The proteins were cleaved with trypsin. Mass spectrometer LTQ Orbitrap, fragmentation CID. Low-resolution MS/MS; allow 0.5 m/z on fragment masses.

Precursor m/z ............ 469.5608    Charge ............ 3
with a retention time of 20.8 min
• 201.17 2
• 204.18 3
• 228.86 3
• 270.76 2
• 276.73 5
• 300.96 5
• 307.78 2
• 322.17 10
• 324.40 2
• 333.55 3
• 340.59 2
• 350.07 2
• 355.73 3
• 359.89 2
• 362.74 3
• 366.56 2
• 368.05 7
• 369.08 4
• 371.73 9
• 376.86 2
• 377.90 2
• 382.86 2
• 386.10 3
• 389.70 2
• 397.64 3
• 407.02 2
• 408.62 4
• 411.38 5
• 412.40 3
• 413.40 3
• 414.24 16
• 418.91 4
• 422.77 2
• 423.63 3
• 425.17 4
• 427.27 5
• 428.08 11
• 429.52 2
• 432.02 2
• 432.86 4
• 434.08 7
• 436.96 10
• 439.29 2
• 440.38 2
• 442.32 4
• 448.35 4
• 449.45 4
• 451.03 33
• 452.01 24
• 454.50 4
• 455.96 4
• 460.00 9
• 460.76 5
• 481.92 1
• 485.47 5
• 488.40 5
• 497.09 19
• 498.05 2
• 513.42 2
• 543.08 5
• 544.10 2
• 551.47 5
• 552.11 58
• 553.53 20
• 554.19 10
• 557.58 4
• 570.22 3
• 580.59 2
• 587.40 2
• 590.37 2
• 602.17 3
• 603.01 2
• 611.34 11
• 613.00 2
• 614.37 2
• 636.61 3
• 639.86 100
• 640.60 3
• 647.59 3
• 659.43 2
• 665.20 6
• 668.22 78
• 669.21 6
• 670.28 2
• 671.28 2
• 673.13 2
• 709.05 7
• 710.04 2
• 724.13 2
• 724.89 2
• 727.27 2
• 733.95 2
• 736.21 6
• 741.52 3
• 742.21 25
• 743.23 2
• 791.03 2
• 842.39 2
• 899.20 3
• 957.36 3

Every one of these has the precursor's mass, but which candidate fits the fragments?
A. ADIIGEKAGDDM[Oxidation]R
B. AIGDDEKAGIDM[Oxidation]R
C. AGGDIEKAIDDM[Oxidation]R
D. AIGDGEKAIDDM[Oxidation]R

Select C (AGGDIEKAIDDM[Oxidation]R). Matches (b and y ions) = 13 for A, 7 for B, 22 for C and 19 for D.

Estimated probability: 99%
Explained peaks: 639.86 (y(11) 2+), 668.22 (y(12) 2+), 552.11 (y(4)), 742.21 (b(8)), 553.53 (y(9) 2+), 497.09 (y(8) 2+), 414.24 (b(5)), 611.34 (y(10) 2+), 428.08 (b(9) 2+), 322.17 (y(2)), 436.96 (y(3)), 371.73 (b(8) 2+), 736.21 (y(6)), 665.20 (y(5)), 300.96 (b(4)), 671.28 (b(7)), 743.23 (b(8) M+1)